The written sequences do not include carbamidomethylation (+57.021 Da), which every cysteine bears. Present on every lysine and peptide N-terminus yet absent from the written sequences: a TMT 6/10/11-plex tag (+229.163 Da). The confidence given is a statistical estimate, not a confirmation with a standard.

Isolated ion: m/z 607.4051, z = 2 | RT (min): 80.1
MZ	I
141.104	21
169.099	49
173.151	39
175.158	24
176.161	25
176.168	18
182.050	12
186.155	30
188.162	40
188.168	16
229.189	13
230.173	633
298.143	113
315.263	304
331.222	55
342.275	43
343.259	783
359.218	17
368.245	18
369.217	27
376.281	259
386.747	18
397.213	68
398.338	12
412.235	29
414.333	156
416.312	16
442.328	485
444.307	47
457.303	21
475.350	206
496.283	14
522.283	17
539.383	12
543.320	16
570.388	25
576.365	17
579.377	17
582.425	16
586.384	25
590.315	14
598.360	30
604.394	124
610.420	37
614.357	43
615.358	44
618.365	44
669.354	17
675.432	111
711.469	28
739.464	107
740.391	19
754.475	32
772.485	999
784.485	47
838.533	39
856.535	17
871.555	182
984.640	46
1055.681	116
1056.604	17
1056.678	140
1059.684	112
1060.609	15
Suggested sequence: LVPAEVK 0.99
Modified residues: only the fixed ones | Intensity explained: 78% | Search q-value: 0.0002 | Measured neutral mass: 1212.796 Da
Marked peaks: 141.104 (internal PA-CO), 169.099 (internal PA), 230.173 (whole tag), 298.143 (internal PAE), 315.263 (a1), 343.259 (b1), 376.281 (y1), 386.747 (y5^2), 397.213 (internal VPAE), 414.333 (a2), 442.328 (b2), 475.350 (y2), 539.383 (b3), 582.425 (a4), 586.384 (y3-H2O), 604.394 (y3), 610.420 (b4), 675.432 (y4), 711.469 (a5), 739.464 (b5), 754.475 (y5-H2O), 772.485 (y5), 838.533 (b6), 871.555 (y6)

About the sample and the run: The sample comes from Desulfitobacterium hafniense DCB-2. The sample: strain: DCB-2; material: cells; extract: OFF-Gel peptide fraction; fraction: 07. The protease used was trypsin. Fragmentation was carried out by HCD, with Orbitrap Fusion Lumos as the instrument.